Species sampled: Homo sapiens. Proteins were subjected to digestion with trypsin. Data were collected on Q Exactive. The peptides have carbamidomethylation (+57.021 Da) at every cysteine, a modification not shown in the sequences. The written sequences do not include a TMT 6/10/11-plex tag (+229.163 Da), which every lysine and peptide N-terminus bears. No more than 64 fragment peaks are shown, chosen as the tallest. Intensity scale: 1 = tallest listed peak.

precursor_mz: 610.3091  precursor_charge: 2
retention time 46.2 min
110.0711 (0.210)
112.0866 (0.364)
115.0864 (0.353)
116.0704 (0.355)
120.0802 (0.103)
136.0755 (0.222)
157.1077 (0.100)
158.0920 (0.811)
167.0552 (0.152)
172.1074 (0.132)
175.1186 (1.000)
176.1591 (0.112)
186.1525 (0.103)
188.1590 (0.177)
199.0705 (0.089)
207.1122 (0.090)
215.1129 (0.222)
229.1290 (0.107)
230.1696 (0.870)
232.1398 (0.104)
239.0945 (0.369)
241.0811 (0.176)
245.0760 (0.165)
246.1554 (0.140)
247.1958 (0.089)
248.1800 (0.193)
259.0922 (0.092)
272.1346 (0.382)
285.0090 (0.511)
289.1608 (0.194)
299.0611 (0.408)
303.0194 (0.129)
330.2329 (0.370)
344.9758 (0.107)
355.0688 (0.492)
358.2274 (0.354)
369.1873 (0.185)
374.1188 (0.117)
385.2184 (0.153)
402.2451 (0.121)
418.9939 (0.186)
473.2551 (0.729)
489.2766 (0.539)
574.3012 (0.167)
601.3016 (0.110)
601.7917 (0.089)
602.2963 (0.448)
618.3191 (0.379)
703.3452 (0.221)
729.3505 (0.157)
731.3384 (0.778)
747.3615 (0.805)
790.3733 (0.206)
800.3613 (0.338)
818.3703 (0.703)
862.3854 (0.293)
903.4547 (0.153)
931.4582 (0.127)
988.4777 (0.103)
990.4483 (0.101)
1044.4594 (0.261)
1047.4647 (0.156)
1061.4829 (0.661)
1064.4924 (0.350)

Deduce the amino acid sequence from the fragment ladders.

Precursor (2+) at m/z 610.3091: neutral mass 1218.604 Da.

The y ladder begins at 19.018 (water plus a proton) and is read from the C-terminus:
y1 175.1186: +156.1008 = R
y2 232.1398: +57.0212 = G
y3 289.1608: +57.0210 = G
y4 402.2451: +113.0843 = L/I
y5 489.2766: +87.0315 = S
y6 618.3191: +129.0425 = E
y7 747.3615: +129.0424 = E
y8 862.3854: +115.0239 = D
Beyond the last y ion, up to the whole peptide (MH+): 357.23 = Q with the terminal +229.16

Beginning at a proton (1.007), read the b ions from the N-terminus:
b1 358.2274: +357.2201 = Q with the terminal +229.16
b2 473.2551: +115.0277 = D
b3 602.2963: +129.0412 = E
b4 731.3384: +129.0421 = E
b5 818.3703: +87.0319 = S
b6 931.4582: +113.0879 = L/I
b7 988.4777: +57.0195 = G
Whole peptide (MH+, less water) minus the last b ion: 213.12 = perhaps G + R, or N + V (order unknown)

matched_peptide = QDEESLGGR; calculated_mass = 1218.604 Da. Note that the steps do not separate L from I.

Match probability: 99%
Matched peaks: {"175.1186": "y1", "232.1398": "y2", "289.1608": "y3", "402.2451": "y4", "489.2766": "y5", "618.3191": "y6", "747.3615": "y7", "862.3854": "y8", "358.2274": "b1", "473.2551": "b2", "602.2963": "b3", "731.3384": "b4", "818.3703": "b5", "931.4582": "b6", "988.4777": "b7", "157.1077": "y1-H2O", "158.0920": "y1-NH3", "215.1129": "y2-NH3", "272.1346": "y3-NH3", "385.2184": "y4-NH3", "729.3505": "y7-H2O", "800.3613": "b5-H2O", "330.2329": "a1", "574.3012": "a3", "703.3452": "a4", "790.3733": "a5", "903.4547": "a6", "601.3016": "parent-H2O++", "601.7917": "parent-NH3++", "241.0811": "internal EE-H2O", "245.0760": "internal DE", "259.0922": "internal EE", "374.1188": "internal DEE", "112.0866": "R-NH3 immonium", "230.1696": "tag ion"}